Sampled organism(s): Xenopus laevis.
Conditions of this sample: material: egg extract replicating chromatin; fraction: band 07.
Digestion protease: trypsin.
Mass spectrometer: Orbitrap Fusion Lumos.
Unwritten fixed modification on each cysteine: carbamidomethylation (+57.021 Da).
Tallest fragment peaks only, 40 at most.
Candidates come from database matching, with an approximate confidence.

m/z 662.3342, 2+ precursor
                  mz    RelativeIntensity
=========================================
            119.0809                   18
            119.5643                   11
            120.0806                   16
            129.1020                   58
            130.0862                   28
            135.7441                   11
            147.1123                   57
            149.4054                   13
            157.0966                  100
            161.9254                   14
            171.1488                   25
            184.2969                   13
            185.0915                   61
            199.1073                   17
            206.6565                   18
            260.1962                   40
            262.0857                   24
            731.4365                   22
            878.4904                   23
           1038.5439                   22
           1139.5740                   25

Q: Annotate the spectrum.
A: 120.08 = immonium F | 129.10 = y1-H2O | 130.09 = y1-NH3 | 147.11 = y1 | 157.10 = a2 | 185.09 = b2 | 199.11 = internal PT | 260.20 = y2 | 262.09 = internal TC | 878.49 = y7 | 1139.57 = y9

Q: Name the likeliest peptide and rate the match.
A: SPTCFTLQELK
P(correct): 0.99

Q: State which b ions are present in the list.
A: b2.